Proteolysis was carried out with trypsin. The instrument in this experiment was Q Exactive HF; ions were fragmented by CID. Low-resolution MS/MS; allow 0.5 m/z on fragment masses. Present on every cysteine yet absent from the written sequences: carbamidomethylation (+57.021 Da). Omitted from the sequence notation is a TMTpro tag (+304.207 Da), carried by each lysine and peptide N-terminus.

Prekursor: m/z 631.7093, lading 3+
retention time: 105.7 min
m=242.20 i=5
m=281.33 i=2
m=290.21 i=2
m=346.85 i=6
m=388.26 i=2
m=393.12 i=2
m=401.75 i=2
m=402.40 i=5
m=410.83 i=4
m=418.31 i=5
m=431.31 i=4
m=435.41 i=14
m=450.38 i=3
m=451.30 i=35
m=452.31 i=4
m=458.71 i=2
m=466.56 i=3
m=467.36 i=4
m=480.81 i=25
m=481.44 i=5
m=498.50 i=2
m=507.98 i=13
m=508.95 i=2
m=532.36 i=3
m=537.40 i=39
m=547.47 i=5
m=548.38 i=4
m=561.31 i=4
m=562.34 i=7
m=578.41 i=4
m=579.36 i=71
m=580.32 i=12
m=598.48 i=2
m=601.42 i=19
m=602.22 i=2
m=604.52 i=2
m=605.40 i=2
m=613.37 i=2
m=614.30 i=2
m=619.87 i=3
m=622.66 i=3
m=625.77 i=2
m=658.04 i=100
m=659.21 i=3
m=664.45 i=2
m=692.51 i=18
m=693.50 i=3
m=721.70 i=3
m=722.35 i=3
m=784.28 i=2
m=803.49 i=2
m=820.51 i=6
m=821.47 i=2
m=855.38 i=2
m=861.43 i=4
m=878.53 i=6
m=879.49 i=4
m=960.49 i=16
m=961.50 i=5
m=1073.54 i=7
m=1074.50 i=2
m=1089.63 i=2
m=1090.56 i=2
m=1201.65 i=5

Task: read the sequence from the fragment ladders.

The precursor ion (m/z 631.7093, charge 3+) has a neutral mass of 1892.106 Da.

y ions in order from the C-terminus, measured from water plus a proton (19.018):
y1 451.30: +432.28 = K(+304.21)
y2 579.36: +128.06 = Q
y3 692.51: +113.15 = L/I
y4 820.51: +128.00 = Q
Difference between MH+ and the last y ion: 1072.60 = a stretch of undetermined residues

Starting from a proton (1.007), the b series reads from the N-terminus:
b1 418.31: +417.30 = L/I with the terminal +304.21
b2 547.47: +129.16 = E
b? 861.43: +313.96 = maybe Q + W; order not shown
b? 960.49: +99.06 = V
b? 1073.54: +113.05 = L/I
b? 1201.65: +128.11 = Q
From the end of the b ladder to the whole peptide (MH+, less water): 673.45 = a stretch of undetermined residues

So far the sequence reads LE<gap 313.96>VLQLQK, with masses in place of the unread parts. L stands for leucine or isoleucine, which have the same mass.

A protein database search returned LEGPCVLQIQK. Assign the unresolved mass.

313.96 Da is GPC[+57.0215], whose residues add up to 314.105.
Its calculated mass is 1892.105 Da, and the precursor gives 1892.106.

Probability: 0.99
Labelled peaks:
y1: 451.30
y2: 579.36
y3: 692.51
y3^2: 346.85
y4: 820.51
y4^2: 410.83
y5^2: 467.36
b1: 418.31
b2: 547.47
b5: 861.43
b5^2: 431.31
b6: 960.49
b6^2: 480.81
b7: 1073.54
b7^2: 537.40
b8: 1201.65
b8^2: 601.42
b9^2: 658.04
y2-H2O: 561.31
y2-NH3: 562.34
y6-H2O^2: 507.98
y1 M+1: 452.31
y2 M+1: 580.32
y3 M+1: 693.50
y4 M+1: 821.47
b6 M+1: 961.50
b7 M+1: 1074.50